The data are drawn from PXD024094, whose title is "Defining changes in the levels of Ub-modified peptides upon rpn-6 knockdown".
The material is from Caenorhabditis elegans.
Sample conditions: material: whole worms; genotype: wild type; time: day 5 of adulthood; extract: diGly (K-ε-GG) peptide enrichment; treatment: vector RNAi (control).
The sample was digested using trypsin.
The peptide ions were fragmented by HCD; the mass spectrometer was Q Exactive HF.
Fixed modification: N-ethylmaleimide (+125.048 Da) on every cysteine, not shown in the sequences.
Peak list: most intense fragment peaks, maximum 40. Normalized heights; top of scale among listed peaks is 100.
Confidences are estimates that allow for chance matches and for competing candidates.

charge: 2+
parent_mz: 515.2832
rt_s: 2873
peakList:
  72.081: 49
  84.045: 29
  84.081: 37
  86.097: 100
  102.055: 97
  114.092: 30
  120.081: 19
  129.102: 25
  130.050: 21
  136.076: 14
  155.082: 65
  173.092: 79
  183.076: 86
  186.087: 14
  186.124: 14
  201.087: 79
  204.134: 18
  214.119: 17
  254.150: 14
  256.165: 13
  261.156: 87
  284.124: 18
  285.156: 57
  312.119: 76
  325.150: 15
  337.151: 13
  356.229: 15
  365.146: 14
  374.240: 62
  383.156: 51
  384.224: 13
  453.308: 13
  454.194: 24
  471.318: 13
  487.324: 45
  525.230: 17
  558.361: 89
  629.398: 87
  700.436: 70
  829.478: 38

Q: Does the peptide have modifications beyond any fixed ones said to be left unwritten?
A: No, nothing to report.

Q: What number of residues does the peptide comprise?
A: The peptide is 11 residues long.

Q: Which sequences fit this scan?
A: EAEAAALLGGK
Reliability: 0.99

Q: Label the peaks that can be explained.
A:
- 84.045: imm. E-H2O
- 84.081: imm. K-NH3
- 86.097: imm. L/I
- 102.055: a1+
- 129.102: y1-H2O+
- 173.092: a2+
- 183.076: b2-H2O+
- 186.124: y2-H2O+
- 201.087: b2+
- 204.134: y2+
- 214.119: int(AAA)
- 256.165: int(AAL)
- 261.156: y3+
- 312.119: b3-H2O+
- 356.229: y4-H2O+
- 374.240: y4+
- 383.156: b4-H2O+
- 454.194: b5-H2O+
- 487.324: y5+
- 525.230: b6-H2O+
- 558.361: y6+
- 629.398: y7+
- 700.436: y8+
- 829.478: y9+

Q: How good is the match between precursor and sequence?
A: The calculated value is m/z 515.2824, and the resulting error is +1.6 ppm.